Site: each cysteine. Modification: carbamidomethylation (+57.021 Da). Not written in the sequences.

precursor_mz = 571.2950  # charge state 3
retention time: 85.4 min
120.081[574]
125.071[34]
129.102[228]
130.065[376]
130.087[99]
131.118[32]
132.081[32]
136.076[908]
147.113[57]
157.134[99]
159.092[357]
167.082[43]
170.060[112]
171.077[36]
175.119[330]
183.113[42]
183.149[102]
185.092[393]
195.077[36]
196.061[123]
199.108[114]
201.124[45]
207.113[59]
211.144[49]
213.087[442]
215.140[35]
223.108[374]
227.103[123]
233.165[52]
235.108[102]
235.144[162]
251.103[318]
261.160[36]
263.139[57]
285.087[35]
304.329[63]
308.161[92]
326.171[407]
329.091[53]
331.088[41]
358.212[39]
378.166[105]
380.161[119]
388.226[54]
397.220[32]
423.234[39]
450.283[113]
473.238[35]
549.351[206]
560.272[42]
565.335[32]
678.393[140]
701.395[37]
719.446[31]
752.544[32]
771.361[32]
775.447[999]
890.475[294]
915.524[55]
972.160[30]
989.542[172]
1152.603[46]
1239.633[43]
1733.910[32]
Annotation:
175.119 → y1 +R
450.283 → y3 +FK
549.351 → y4 +V
678.393 → y5 +E
775.447 → y6 +P
388.226 → y6^2
890.475 → y7 +D
989.542 → y8 +V
1152.603 → y9 +Y
1239.633 → y10 +S
213.087 → b2 +DP
326.171 → b3 +L
473.238 → b4 +F
560.272 → b5 +S
195.077 → b2-H2O
308.161 → b3-H2O
185.092 → a2
183.149 → internal PL-CO
199.108 → internal PE-CO
207.113 → internal FS-CO
211.144 → internal PL
223.108 → internal SY-CO
227.103 → internal PE
233.165 → internal LF-CO
235.108 → internal FS
235.144 → internal YV-CO
251.103 → internal SY
261.160 → internal LF
263.139 → internal YV
358.212 → internal PLF
378.166 → internal YVD
120.081 → immonium F
136.076 → immonium Y
Candidate: DPLFSYVDPEVFKR - firm, 99%
Mass error: +0.8 ppm
Share of listed intensity explained: 74%
Cleavages seen: 11 of 13
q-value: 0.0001
Order not fixed by the main ion series: D1-P2, F12-K13

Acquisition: Digestion: trypsin. Acquired on Q Exactive.